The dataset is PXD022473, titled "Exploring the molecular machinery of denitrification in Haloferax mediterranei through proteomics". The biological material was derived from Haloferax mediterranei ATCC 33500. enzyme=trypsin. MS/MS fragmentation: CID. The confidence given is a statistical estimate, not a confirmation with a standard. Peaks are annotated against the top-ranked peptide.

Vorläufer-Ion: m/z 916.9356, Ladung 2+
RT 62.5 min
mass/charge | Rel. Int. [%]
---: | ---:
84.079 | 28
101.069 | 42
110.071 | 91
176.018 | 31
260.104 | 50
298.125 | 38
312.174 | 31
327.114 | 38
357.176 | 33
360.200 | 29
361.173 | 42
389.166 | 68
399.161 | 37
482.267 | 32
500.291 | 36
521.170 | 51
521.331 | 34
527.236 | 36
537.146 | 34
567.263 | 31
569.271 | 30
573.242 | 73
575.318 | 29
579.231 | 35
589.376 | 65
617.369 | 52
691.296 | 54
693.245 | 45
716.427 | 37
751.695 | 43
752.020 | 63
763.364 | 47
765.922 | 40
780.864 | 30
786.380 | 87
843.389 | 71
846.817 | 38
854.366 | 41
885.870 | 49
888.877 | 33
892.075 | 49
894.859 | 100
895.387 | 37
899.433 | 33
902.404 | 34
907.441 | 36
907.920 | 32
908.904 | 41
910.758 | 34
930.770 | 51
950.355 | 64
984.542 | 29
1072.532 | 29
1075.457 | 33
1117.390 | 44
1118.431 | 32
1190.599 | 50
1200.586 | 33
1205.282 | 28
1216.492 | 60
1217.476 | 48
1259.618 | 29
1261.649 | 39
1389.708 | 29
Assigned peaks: {"imm(H)": 110.071, "y3": 399.161, "b4-18": 500.291, "b5": 617.369, "b6": 716.427, "b14^2+": 786.380, "b15^2+": 843.389, "prec-18^2+": 907.920, "b11-18": 1200.586, "y11": 1216.492}
Putative peptide: KLFEVVDSGGWSEHNE [fairly high]
Elemental formula: C81H117N21O28; Theoretical neutral mass: 1831.8377 Da; Error: +10.3 ppm; Explained intensity: 19%; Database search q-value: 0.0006; Protein match: DUF2267 domain-containing protein (HFX_1777, I3R5H2); Location: 126-141; Taxon: Haloferax mediterranei; Observed mass: 1831.857 Da; Stretches of unproven order: K1-V5, D7-E13